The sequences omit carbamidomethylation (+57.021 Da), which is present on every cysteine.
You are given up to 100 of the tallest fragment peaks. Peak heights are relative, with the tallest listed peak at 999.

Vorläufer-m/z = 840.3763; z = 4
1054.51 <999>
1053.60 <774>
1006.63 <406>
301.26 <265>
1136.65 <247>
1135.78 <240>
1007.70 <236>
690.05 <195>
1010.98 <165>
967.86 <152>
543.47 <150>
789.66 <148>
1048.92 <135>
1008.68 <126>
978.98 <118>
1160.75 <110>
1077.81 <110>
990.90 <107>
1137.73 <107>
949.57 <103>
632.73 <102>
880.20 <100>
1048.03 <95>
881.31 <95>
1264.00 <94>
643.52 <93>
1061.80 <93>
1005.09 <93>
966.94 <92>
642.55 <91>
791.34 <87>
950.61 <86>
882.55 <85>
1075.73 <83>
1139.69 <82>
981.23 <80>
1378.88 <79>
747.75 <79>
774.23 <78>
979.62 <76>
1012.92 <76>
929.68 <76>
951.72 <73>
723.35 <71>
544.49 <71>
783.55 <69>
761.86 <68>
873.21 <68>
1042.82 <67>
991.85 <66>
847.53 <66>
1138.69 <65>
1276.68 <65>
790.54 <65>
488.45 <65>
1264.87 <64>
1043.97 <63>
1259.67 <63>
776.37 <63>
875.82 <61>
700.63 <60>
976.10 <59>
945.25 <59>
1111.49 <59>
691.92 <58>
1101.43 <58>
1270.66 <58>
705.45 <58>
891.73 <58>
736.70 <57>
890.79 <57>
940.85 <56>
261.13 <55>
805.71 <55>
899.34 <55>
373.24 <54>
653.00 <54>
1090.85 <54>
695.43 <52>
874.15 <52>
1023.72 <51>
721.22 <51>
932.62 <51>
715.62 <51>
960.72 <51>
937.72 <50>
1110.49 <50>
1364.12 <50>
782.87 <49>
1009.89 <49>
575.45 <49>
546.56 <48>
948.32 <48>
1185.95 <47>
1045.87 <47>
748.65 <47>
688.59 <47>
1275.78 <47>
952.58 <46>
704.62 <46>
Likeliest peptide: TVMENFVAFVDKCCAADDKEGCFVLEGPK with a sodium ion in place of a proton (+21.982 Da) (unlocalised)
Confidence in the match: fairly high
Marked peaks:
301.26: y3
543.47: y5
642.55: y6
789.66: y7
949.57: y8
1006.63: y9
1135.78: y10
1264.00: y11
632.73: y11++
1378.88: y12
1042.82: y18++
1160.75: y20++
880.20: y23+++
966.94: y25+++
1053.60: y27+++
575.45: b5
1275.78: b11
990.90: b17++
1048.92: b18++
932.62: y8-NH3
705.45: b6-NH3
544.49: y5 M+1
790.54: y7 M+1
1007.70: y9 M+1
1264.87: y11 M+1

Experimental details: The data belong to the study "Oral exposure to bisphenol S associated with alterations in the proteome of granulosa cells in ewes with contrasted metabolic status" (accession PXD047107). Sample: Ovis aries. Conditions of this sample: strain: Ile-de-France; material: granulosa cells from preovulatory follicles; fraction: gel band 2. The peptides come from proteins digested with trypsin. The instrument was LTQ Orbitrap Velos. Fragment masses are of low resolution, good to about 0.5 m/z.